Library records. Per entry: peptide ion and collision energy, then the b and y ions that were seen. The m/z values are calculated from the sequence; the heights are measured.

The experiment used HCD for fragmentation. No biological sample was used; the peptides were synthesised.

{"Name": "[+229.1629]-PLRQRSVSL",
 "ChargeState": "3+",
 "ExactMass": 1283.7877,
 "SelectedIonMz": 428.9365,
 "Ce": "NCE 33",
 "msms": [[132.102,100,"y1"],[219.134,100,"y2"],[298.708,33,"b3 2+"],[440.307,33,"b2"],[689.394,17,"y6"]]}

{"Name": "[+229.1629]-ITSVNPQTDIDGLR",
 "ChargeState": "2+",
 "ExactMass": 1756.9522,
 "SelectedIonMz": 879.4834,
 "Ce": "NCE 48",
 "msms": [[175.119,56,"y1"],[288.203,4,"y2"],[343.254,33,"b1"],[345.224,100,"y3"],[444.302,24,"b2"],[460.251,3,"y4"],[531.334,34,"b3"],[573.336,16,"y5"],[630.402,11,"b4"],[688.362,2,"y6"],[744.445,13,"b5"],[789.410,1,"y7"],[1014.521,2,"y9"]]}

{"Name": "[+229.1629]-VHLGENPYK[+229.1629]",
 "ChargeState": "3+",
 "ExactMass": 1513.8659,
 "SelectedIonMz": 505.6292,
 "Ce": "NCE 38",
 "msms": [[233.652,18,"b2 2+"],[290.194,10,"b3 2+"],[318.705,55,"b4 2+"],[329.239,33,"b1"],[376.276,62,"y1"],[383.226,19,"b5 2+"],[440.248,15,"b6 2+"],[466.298,100,"b2"],[488.774,3,"b7 2+"],[539.339,57,"y2"],[579.382,16,"b3"],[636.392,78,"y3"],[750.435,7,"y4"],[765.446,9,"b5"],[879.477,11,"y5"],[936.499,3,"y6"]]}

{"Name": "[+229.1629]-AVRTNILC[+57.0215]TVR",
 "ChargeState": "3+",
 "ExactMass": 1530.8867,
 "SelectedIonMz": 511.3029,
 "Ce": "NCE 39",
 "msms": [[175.119,100,"y1"],[268.136,4,"y4 2+"],[274.187,10,"y2"],[278.692,16,"b3 2+"],[301.207,19,"b1"],[329.216,2,"b4 2+"],[375.235,17,"y3"],[386.237,26,"b5 2+"],[400.276,23,"b2"],[442.779,39,"b6 2+"],[499.321,46,"b7 2+"],[535.266,69,"y4"],[566.816,2,"y9 2+"],[579.337,48,"b8 2+"],[629.861,36,"b9 2+"],[648.350,57,"y5"],[679.395,17,"b10 2+"],[761.434,13,"y6"],[875.477,11,"y7"],[976.524,12,"y8"],[997.636,3,"b7"]]}

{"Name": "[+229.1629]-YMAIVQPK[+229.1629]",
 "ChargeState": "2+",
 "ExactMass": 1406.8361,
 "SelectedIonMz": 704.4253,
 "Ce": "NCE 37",
 "msms": [[376.276,15,"y1"],[393.234,31,"b1"],[473.328,100,"y2"],[524.274,29,"b2"],[595.311,51,"b3"],[601.387,13,"y3"],[700.456,17,"y4"],[708.395,45,"b4"],[807.464,29,"b5"],[813.540,7,"y5"],[884.577,7,"y6"],[935.522,24,"b6"],[1015.617,7,"y7"]]}

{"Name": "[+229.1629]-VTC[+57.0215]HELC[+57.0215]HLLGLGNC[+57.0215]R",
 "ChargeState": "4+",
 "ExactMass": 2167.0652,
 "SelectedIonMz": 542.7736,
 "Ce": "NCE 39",
 "msms": [[175.119,12,"y1"],[310.153,2,"y5 2+"],[329.239,8,"b1"],[335.150,4,"y2"],[364.192,22,"b4 2+"],[422.869,15,"b8 3+"],[428.713,77,"b5 2+"],[430.286,11,"b2"],[449.193,5,"y3"],[460.564,3,"b9 3+"],[485.255,45,"b6 2+"],[506.214,44,"y4"],[517.265,2,"b11 3+"],[520.277,13,"y9 2+"],[565.270,57,"b7 2+"],[590.317,22,"b3"],[619.298,18,"y5"],[633.800,38,"b8 2+"],[656.834,1,"y11 2+"],[676.320,100,"y6"],[690.342,5,"b9 2+"],[727.376,7,"b4"],[775.394,1,"b11 2+"],[789.404,55,"y7"],[856.418,8,"b5"],[902.488,7,"y8"],[969.503,9,"b6"],[1039.547,4,"y9"],[1129.533,11,"b7"]]}

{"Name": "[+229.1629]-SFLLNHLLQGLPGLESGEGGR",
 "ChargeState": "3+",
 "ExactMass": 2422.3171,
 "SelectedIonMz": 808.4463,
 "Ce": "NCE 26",
 "msms": [[289.162,4,"y3"],[471.274,65,"b6 2+"],[479.733,15,"y10 2+"],[527.816,74,"b7 2+"],[536.275,1,"y11 2+"],[562.258,5,"y6"],[577.355,2,"b3"],[584.358,52,"b8 2+"],[648.387,51,"b9 2+"],[676.898,80,"b10 2+"],[685.357,1,"y14 2+"],[690.439,3,"b4"],[691.301,5,"y7"],[733.440,96,"b11 2+"],[741.899,1,"y15 2+"],[781.966,2,"b12 2+"],[804.482,15,"b5"],[810.429,5,"y16 2+"],[861.406,4,"y9"],[867.019,2,"b14 2+"],[931.541,2,"b15 2+"],[941.541,6,"b6"],[958.459,100,"y10"],[975.057,1,"b16 2+"],[1054.625,3,"b7"],[1068.089,1,"b18 2+"],[1071.543,5,"y11"],[1128.564,22,"y12"],[1167.709,2,"b8"],[1256.623,14,"y13"],[1369.707,13,"y14"],[1465.873,2,"b11"],[1482.791,1,"y15"]]}

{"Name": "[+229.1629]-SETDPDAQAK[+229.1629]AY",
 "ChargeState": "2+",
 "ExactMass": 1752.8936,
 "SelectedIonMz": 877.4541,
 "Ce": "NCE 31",
 "msms": [[317.202,4,"b1"],[446.245,10,"b2"],[547.292,6,"b3"],[610.376,9,"y3"],[662.319,100,"b4"],[681.413,10,"y4"],[751.399,32,"b10 2+"],[786.917,23,"b11 2+"],[809.472,6,"y5"],[874.399,33,"b6"],[880.509,35,"y6"],[945.436,5,"b7"],[995.536,2,"y7"],[1073.495,8,"b8"],[1092.589,77,"y8"],[1144.532,5,"b9"],[1207.616,5,"y9"],[1308.663,6,"y10"],[1437.706,3,"y11"]]}

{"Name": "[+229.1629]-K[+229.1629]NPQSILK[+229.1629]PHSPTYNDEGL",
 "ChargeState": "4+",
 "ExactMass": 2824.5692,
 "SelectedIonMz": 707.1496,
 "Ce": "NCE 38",
 "msms": [[132.102,32,"y1"],[189.123,31,"y2"],[294.218,6,"b1 2+"],[351.239,18,"b2 2+"],[399.766,2,"b3 2+"],[463.795,21,"b4 2+"],[507.311,28,"b5 2+"],[533.018,100,"b8 3+"],[563.853,22,"b6 2+"],[565.369,5,"b9 3+"],[587.428,9,"b1"],[611.056,70,"b10 3+"],[620.395,13,"b7 2+"],[640.066,47,"b11 3+"],[672.417,5,"b12 3+"],[701.471,11,"b2"],[706.100,11,"b13 3+"],[760.454,6,"b14 3+"],[798.468,9,"b15 3+"],[799.024,39,"b8 2+"],[836.811,14,"b16 3+"],[879.825,2,"b17 3+"],[916.080,6,"b10 2+"],[959.596,4,"b11 2+"],[1013.614,2,"b5"],[1126.698,2,"b6"],[1239.782,3,"b7"]]}

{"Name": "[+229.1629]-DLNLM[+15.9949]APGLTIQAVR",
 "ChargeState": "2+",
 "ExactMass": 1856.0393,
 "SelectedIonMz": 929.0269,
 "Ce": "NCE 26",
 "msms": [[175.119,64,"y1"],[274.187,7,"y2"],[345.197,80,"b1"],[458.281,62,"b2"],[473.283,15,"y4"],[572.324,69,"b3"],[586.367,8,"y5"],[685.408,73,"b4"],[687.415,18,"y6"],[800.499,3,"y7"],[832.444,49,"b5"],[857.520,8,"y8"],[903.481,79,"b6"],[954.573,100,"y9"],[1025.610,45,"y10"],[1057.555,3,"b8"],[1170.639,8,"b9"],[1172.646,23,"y11"],[1271.687,5,"b10"],[1285.730,11,"y12"],[1399.773,13,"y13"],[1512.829,14,"b12"],[1682.935,8,"b14"]]}